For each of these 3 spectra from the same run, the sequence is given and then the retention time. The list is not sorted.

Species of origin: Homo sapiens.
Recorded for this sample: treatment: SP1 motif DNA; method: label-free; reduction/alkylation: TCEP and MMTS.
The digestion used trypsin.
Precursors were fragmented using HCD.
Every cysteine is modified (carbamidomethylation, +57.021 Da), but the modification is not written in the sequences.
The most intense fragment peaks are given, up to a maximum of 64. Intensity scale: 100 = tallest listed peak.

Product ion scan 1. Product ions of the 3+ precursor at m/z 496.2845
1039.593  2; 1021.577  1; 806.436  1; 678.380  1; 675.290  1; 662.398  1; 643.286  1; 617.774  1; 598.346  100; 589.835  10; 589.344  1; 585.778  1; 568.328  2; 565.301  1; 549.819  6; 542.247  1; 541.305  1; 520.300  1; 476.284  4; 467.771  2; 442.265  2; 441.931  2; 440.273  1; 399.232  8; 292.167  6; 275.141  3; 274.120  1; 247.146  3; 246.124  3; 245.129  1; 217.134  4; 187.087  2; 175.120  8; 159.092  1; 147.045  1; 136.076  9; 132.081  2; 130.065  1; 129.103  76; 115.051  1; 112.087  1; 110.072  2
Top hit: YKPFKQLHNRR [near certain]
Marked peaks: 175.120 -> y1 | 476.284 -> y7++ | 549.819 -> y8++ | 598.346 -> y9++ | 399.232 -> y9+++ | 662.398 -> y10++ | 441.931 -> y10+++ | 292.167 -> b2 | 565.301 -> y4-NH3 | 678.380 -> y5-NH3 | 806.436 -> y6-NH3 | 467.771 -> y7-NH3++ | 541.305 -> y8-NH3++ | 589.835 -> y9-NH3++ | 275.141 -> b2-NH3 | 217.134 -> PF-CO internal | 245.129 -> PF internal | 110.072 -> Imm-H | 112.087 -> Imm-R-NH3 | 136.076 -> Imm-Y | 442.265 -> y10+++ 13C
Eluted at 13.0 min

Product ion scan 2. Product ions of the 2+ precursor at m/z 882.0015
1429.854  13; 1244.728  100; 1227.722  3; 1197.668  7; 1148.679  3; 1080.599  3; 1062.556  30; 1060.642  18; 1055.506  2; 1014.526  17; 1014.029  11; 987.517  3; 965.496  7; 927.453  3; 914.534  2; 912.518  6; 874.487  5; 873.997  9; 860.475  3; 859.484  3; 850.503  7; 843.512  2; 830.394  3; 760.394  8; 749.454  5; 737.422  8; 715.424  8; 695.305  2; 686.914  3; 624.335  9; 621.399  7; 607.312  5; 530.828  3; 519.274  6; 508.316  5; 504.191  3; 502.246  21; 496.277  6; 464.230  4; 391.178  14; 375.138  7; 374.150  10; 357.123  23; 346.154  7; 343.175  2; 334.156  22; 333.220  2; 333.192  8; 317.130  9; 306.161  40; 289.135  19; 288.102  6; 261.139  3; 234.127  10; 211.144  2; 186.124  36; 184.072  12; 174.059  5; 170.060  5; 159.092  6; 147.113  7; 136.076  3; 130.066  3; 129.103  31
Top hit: WFGKPSPLLLQYSVK [near certain]
Marked peaks: 147.113 -> y1 | 496.277 -> y4 | 624.335 -> y5 | 737.422 -> y6 | 850.503 -> y7 | 1060.642 -> y9 | 530.828 -> y9++ | 1244.728 -> y11 | 686.914 -> y12++ | 1429.854 -> y13 | 715.424 -> y13++ | 334.156 -> b2 | 391.178 -> b3 | 519.274 -> b4 | 129.103 -> y1-H2O | 607.312 -> y5-NH3 | 502.246 -> b4-NH3 | 306.161 -> a2 | 186.124 -> GK internal | 211.144 -> PL internal | 333.192 -> FGK internal | 508.316 -> PSPLL internal | 621.399 -> PSPLLL internal | 136.076 -> Imm-Y | 159.092 -> Imm-W
Eluted at 95.5 min

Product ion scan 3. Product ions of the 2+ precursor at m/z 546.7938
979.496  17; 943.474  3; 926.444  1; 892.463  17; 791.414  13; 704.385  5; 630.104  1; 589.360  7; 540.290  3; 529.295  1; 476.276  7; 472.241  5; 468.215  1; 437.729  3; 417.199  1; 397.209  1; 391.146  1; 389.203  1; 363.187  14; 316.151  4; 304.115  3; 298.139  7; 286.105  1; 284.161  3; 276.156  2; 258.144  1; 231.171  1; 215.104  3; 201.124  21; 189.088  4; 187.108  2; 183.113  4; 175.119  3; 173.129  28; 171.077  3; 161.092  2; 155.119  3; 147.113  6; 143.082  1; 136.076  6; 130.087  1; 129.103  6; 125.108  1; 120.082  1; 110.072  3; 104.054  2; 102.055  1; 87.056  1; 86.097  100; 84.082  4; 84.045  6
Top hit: ISTSDILSEK [near certain]
Marked peaks: 147.113 -> y1 | 276.156 -> y2 | 363.187 -> y3 | 476.276 -> y4 | 589.360 -> y5 | 704.385 -> y6 | 791.414 -> y7 | 892.463 -> y8 | 979.496 -> y9 | 201.124 -> b2 | 389.203 -> b4 | 129.103 -> y1-H2O | 130.087 -> y1-NH3 | 258.144 -> y2-H2O | 437.729 -> y8-H2O++ | 183.113 -> b2-H2O | 284.161 -> b3-H2O | 173.129 -> a2 | 161.092 -> ST-CO internal | 171.077 -> ST-H2O internal | 189.088 -> ST internal | 286.105 -> TSD-H2O internal | 298.139 -> SDI-H2O internal | 304.115 -> TSD internal | 316.151 -> SDI internal | 391.146 -> STSD internal | 417.199 -> TSDI internal | 84.045 -> Imm-E-H2O | 84.082 -> Imm-K-NH3 | 86.097 -> Imm-L/I | 102.055 -> Imm-E
Eluted at 55.8 min